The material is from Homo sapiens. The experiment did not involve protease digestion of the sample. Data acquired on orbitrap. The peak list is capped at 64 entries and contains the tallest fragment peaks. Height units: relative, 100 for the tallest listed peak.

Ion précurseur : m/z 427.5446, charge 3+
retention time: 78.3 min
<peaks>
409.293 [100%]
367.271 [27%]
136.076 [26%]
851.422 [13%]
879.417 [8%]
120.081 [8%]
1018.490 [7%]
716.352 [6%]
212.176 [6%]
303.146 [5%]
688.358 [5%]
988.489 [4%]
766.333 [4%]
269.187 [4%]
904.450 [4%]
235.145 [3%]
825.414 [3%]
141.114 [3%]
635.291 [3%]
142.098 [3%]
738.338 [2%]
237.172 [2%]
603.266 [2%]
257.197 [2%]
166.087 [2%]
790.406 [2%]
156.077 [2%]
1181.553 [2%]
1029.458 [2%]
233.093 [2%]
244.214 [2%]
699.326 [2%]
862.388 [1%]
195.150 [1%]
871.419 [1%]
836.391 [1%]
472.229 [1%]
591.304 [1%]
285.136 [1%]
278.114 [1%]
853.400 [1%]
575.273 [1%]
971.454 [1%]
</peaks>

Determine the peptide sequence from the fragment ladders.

From precursor m/z 427.5446 and charge 3+, the neutral mass comes to 1279.612 Da.

y series, read from the C-terminus, beginning at water plus a proton (19.018):
y1 166.087: +147.069 = F
y2 303.146: +137.059 = H
y 790.406: +487.260 = residues left unassigned
y 904.450: +114.044 = N
y 1018.490: +114.040 = N
y 1181.553: +163.063 = Y
Step from the final y ion to the whole peptide (MH+): 99.07 = V

These steps get as far as VYNN[487.260 Da]HF, leaving the gaps open.

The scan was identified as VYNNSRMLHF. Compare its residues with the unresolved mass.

SRML accounts for the 487.260 gap (calc. 487.258).
Total: 1279.613 Da calculated, 1279.612 Da from the precursor.

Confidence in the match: 0.99
Matched peaks:
136.076	immonium Y
120.081	immonium F
1018.490	y8
716.352	b6-H2O
303.146	y2
904.450	y7
235.145	a2
166.087	y1
790.406	y6
1181.553	y9
472.229	internal NNSR
285.136	y2-H2O